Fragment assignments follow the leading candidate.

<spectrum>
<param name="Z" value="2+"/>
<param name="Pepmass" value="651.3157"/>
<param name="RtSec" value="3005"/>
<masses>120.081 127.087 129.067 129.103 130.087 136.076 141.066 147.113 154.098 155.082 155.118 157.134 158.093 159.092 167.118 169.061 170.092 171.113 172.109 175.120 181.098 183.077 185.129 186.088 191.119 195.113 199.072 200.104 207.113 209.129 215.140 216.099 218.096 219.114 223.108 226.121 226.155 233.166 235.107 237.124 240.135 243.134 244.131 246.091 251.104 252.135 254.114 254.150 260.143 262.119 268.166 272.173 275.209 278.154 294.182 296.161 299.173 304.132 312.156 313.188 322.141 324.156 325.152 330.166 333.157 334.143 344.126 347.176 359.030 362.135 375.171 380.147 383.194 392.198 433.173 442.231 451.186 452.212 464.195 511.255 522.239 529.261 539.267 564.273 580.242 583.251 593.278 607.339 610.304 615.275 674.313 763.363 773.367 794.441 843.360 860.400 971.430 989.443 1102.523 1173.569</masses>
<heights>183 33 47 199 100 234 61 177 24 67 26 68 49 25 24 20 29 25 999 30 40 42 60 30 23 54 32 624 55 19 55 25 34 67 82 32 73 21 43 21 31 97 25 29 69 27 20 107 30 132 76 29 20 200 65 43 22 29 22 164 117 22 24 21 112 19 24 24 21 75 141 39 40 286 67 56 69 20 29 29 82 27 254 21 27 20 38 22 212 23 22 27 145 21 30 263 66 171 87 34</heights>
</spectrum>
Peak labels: nothing assigned
Candidate sequences: unassigned

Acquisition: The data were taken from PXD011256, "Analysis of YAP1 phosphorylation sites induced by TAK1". The material is from Homo sapiens. Sample details: strain: HEK293T; material: cells; genotype: Flag-YAP with HA-TAK1 kinase-dead overexpression; extract: anti-Flag immunoprecipitate (YAP). The proteins had been digested by trypsin. Spectra were acquired by HCD fragmentation; the instrument was LTQ Orbitrap Elite.